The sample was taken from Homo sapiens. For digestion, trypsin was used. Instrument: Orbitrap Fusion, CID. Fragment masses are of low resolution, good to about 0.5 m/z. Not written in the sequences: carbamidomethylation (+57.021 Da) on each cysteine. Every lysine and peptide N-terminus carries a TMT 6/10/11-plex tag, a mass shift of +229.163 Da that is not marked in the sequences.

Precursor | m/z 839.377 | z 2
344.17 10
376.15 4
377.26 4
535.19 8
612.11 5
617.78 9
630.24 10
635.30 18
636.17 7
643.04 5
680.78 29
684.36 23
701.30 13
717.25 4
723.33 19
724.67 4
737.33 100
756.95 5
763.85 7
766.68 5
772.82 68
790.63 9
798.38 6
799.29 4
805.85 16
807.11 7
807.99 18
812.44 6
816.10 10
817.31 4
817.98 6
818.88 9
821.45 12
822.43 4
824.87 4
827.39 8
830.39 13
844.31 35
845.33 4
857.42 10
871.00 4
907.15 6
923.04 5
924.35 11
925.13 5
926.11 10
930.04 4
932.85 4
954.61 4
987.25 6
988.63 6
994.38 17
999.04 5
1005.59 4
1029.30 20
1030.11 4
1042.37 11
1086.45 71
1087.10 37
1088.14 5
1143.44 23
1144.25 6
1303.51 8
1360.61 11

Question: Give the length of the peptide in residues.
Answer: Its length is 13 residues.

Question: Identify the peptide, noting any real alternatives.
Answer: FGSYCPTTCGIAD (0.99)

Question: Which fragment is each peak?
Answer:
ion	m/z
b1	377.26
y5	535.19
b4	684.36
y7	737.33
b5-NH3	827.39
parent-H2O²⁺	830.39
b5	844.31
b5 M+1	845.33
y9	994.38
b7	1042.37
b8	1143.44
b8 M+1	1144.25
b9	1303.51
b10	1360.61

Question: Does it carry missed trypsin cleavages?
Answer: Zero.